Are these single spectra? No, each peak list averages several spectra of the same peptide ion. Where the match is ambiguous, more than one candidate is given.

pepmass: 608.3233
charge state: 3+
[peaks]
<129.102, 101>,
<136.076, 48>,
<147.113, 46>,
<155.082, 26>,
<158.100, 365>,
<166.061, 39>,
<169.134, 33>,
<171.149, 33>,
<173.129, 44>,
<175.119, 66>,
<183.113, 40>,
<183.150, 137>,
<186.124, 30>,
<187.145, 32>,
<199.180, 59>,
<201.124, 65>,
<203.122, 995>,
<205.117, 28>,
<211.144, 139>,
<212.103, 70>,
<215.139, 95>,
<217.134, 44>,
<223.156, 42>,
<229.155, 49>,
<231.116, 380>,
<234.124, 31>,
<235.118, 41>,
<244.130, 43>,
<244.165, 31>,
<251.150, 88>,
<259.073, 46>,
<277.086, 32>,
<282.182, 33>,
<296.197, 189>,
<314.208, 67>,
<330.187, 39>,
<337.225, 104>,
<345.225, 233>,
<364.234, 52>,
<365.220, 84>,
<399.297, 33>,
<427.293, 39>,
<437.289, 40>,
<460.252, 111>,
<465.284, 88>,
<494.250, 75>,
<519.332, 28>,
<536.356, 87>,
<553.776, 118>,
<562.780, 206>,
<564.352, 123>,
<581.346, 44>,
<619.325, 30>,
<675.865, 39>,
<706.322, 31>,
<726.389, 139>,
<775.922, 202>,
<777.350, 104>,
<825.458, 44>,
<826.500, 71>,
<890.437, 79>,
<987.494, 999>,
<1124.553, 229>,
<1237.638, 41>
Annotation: y1 (175.119) | int(PIA) (282.182) | int(VTL-H2O) (296.197) | int(VTL) (314.208) | y3 (345.225) | int(LIH) (364.234) | int(VTLI) (427.293) | y4 (460.252) | int(TLIH) (465.284) | y9++ (494.250) | y10-H2O++ (553.776) | y10++ (562.780) | y11++ (619.325) | y12++ (675.865) | y6 (706.322) | y13++ (726.389) | y14++ (775.922) | y7 (777.350) | y15++ (825.458) | y8 (890.437) | y9 (987.494) | y10 (1124.553) | y11 (1237.638)
Suggested sequence: (ac)-MVVTLIHPIAMDDGLR (almost certain, 99%)
Modified residues: acetylation on the N-terminus
Molecular formula: C80H135N21O23S2
Monoisotopic mass: 1821.9481 Da
Backbone bonds with an ion: 13 of 15

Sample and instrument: Species: Escherichia coli. MS/MS fragmentation: HCD.